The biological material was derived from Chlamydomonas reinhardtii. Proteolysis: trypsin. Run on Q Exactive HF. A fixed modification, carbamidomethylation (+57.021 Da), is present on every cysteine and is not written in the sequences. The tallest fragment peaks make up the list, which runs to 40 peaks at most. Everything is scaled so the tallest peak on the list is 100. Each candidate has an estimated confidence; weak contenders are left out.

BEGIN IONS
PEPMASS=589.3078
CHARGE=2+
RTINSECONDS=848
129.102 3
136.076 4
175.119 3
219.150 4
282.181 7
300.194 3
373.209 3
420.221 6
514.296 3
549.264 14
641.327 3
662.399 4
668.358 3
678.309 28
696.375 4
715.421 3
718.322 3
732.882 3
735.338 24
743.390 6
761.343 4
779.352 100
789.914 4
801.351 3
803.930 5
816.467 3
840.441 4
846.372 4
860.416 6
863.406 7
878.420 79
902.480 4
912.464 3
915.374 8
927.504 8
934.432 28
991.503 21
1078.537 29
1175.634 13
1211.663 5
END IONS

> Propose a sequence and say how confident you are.
VSIVTEESTGR (prob. 0.99)

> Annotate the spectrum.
[(175.119, "y1"), (282.181, "b3-H2O"), (300.194, "b3"), (420.221, "y4"), (549.264, "y5"), (678.309, "y6"), (761.343, "y7-H2O"), (779.352, "y7"), (860.416, "y8-H2O"), (878.420, "y8"), (991.503, "y9"), (1078.537, "y10")]